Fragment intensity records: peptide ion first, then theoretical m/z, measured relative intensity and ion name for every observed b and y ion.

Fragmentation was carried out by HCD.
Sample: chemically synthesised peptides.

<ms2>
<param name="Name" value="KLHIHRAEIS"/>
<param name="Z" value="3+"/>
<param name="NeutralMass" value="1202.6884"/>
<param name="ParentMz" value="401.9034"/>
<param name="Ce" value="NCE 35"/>
<ms2>
<Peak peak_mz="106.050" height="100" ion="y1"/>
<Peak peak_mz="110.071" height="77" ion="immonium H"/>
<Peak peak_mz="219.134" height="7" ion="y2"/>
<Peak peak_mz="242.186" height="7" ion="b2"/>
<Peak peak_mz="348.177" height="1" ion="y3"/>
<Peak peak_mz="356.690" height="7" ion="y6 2+"/>
<Peak peak_mz="379.245" height="13" ion="b3"/>
<Peak peak_mz="393.248" height="5" ion="b6 2+"/>
<Peak peak_mz="413.233" height="2" ion="y7 2+"/>
<Peak peak_mz="428.767" height="6" ion="b7 2+"/>
<Peak peak_mz="481.762" height="17" ion="y8 2+"/>
<Peak peak_mz="492.329" height="3" ion="b4"/>
<Peak peak_mz="493.288" height="66" ion="b8 2+"/>
<Peak peak_mz="538.304" height="8" ion="y9 2+"/>
<Peak peak_mz="549.830" height="3" ion="b9 2+"/>
<Peak peak_mz="575.315" height="10" ion="y5"/>
<Peak peak_mz="712.374" height="21" ion="y6"/>
<Peak peak_mz="825.458" height="13" ion="y7"/>
<Peak peak_mz="985.569" height="3" ion="b8"/>
</ms2>
</ms2>

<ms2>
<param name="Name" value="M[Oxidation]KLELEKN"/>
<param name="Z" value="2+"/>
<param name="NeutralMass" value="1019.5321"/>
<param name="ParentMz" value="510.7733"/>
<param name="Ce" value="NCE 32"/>
<ms2>
<Peak peak_mz="133.061" height="79" ion="y1"/>
<Peak peak_mz="261.156" height="83" ion="y2"/>
<Peak peak_mz="276.138" height="43" ion="b2"/>
<Peak peak_mz="389.222" height="46" ion="b3"/>
<Peak peak_mz="390.198" height="29" ion="y3"/>
<Peak peak_mz="503.282" height="40" ion="y4"/>
<Peak peak_mz="518.264" height="41" ion="b4"/>
<Peak peak_mz="631.348" height="36" ion="b5"/>
<Peak peak_mz="632.325" height="24" ion="y5"/>
<Peak peak_mz="745.409" height="100" ion="y6"/>
<Peak peak_mz="760.391" height="63" ion="b6"/>
</ms2>
</ms2>

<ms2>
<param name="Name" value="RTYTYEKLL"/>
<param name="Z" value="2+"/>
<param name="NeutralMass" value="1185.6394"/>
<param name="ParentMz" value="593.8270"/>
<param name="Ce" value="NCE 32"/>
<ms2>
<Peak peak_mz="245.186" height="16" ion="y2"/>
<Peak peak_mz="373.281" height="6" ion="y3"/>
<Peak peak_mz="421.219" height="4" ion="b3"/>
<Peak peak_mz="471.738" height="4" ion="b7 2+"/>
<Peak peak_mz="522.267" height="13" ion="b4"/>
<Peak peak_mz="528.280" height="76" ion="b8 2+"/>
<Peak peak_mz="685.330" height="28" ion="b5"/>
<Peak peak_mz="814.373" height="100" ion="b6"/>
<Peak peak_mz="942.468" height="58" ion="b7"/>
<Peak peak_mz="1055.552" height="2" ion="b8"/>
</ms2>
</ms2>